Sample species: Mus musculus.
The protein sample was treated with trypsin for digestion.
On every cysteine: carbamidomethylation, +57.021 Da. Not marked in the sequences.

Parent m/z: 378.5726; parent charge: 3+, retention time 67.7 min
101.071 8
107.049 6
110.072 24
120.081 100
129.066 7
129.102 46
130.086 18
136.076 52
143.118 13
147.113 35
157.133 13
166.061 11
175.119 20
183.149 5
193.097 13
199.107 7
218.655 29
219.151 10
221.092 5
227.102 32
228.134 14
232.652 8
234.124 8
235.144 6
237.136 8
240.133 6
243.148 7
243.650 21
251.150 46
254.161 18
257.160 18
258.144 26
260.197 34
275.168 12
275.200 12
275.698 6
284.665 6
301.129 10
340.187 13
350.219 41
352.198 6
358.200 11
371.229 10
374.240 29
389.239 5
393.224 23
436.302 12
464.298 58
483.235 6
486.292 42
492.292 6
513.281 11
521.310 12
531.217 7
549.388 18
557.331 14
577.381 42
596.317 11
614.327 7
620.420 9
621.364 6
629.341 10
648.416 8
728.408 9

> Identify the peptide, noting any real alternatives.
PRPLLAPELK (prob. 99%)

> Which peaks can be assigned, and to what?
y1-H2O = 129.102 | y1-NH3 = 130.086 | y1 = 147.113 | b4 2+ = 232.652 | b2-NH3 = 237.136 | y4 2+ = 243.650 | b2 = 254.161 | y2 = 260.197 | internal PEL = 340.187 | y3-H2O = 371.229 | y3 = 389.239 | a4 = 436.302 | b4 = 464.298 | y4 = 486.292 | a5 = 549.388 | y5 = 557.331 | b5 = 577.381 | a6 = 620.420 | internal PLLAPE = 621.364 | b6 = 648.416

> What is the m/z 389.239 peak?
Identity of m/z 389.239: y3 - the last 3 residues (ELK), charge 1+.

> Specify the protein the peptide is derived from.
Barttin (Bsnd, Q8VIM4), residues 125 to 134.